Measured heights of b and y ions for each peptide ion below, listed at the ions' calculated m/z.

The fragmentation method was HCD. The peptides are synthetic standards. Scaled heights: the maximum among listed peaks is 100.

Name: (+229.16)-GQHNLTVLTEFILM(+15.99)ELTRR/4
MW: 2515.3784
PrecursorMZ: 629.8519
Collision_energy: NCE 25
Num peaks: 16
276.658 22 b3++
333.680 100 b4++
390.222 67 b5++
415.250 6 b2
440.746 22 b6++
490.280 6 b7++
546.822 6 b8++
552.309 17 b3
597.837 6 y9++
662.358 6 y10++
712.882 17 y11++
769.424 33 y12++
818.958 39 y13++
869.482 83 y14++
926.024 33 y15++
983.046 17 y16++

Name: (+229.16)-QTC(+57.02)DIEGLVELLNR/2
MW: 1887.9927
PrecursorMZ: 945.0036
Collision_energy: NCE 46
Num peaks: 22
175.119 58 y1
289.162 13 y2
358.229 54 b1
402.246 11 y3
459.276 16 b2
515.330 31 y4
619.307 9 b3
644.373 6 y5
734.334 100 b4
743.441 4 y6
847.418 19 b5
856.525 2 y7
913.547 16 y8
976.461 16 b6
1033.482 44 b7
1042.589 4 y9
1146.566 11 b8
1155.673 13 y10
1245.635 2 b9
1270.700 1 y11
1374.677 2 b10
1430.731 1 y12

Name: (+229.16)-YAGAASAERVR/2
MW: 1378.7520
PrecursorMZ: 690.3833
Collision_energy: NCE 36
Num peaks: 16
175.119 58 y1
274.187 32 y2
393.234 100 b1
430.288 63 y3
458.752 11 y9++
464.271 53 b2
521.292 21 b3
553.793 47 b9++
592.329 37 b4
603.327 26 b10++
663.366 21 b5
821.435 16 b7
916.496 26 y9
950.478 32 b8
987.533 37 y10
1106.579 16 b9

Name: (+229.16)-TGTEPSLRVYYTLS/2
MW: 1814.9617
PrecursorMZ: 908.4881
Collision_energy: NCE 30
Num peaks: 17
219.134 7 y2
331.218 29 b1
388.239 7 b2
489.287 14 b3
536.303 21 b8++
585.838 7 b9++
618.330 93 b4
667.369 14 b10++
748.901 21 b11++
799.425 64 b12++
802.414 7 b6
855.967 100 b13++
901.478 7 y7
915.498 7 b7
1198.647 79 y10
1327.689 7 y11
1485.758 21 y13

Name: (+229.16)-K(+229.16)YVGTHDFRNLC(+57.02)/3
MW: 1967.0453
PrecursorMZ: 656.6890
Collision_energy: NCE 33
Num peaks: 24
179.048 30 y1
292.133 3 y2
294.218 10 b1++
375.749 14 b2++
425.284 20 b3++
453.794 7 b4++
481.219 6 y7++
504.318 10 b5++
531.743 1 y8++
572.848 9 b6++
587.428 3 b1
630.361 100 b7++
703.895 5 b8++
709.345 63 y5
750.491 2 b2
824.372 10 y6
838.967 2 b10++
849.560 2 b3
961.431 4 y7
1007.629 2 b5
1062.479 2 y8
1119.500 11 y9
1218.568 2 y10
1381.632 2 y11

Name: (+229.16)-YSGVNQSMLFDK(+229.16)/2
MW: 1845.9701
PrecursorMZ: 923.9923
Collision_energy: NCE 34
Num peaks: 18
376.276 100 y1
393.234 37 b1
480.266 18 b2
491.303 21 y2
537.287 37 b3
636.355 26 b4
638.371 24 y3
750.398 27 b5
751.455 17 y4
878.457 24 b6
882.496 9 y5
965.489 24 b7
969.528 13 y6
1096.529 16 b8
1209.614 9 b9
1211.629 9 y8
1356.682 3 b10
1471.709 9 b11

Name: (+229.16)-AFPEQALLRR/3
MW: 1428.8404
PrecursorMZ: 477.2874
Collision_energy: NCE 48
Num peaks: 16
175.119 52 y1
222.656 1 y3++
279.198 1 y4++
301.207 77 b1
314.716 2 y5++
331.220 2 y2
378.746 3 y6++
444.304 3 y3
448.276 100 b2
491.793 5 y8++
545.328 2 b3
557.388 1 y4
628.425 2 y5
674.371 11 b4
802.430 3 b5
982.579 1 y8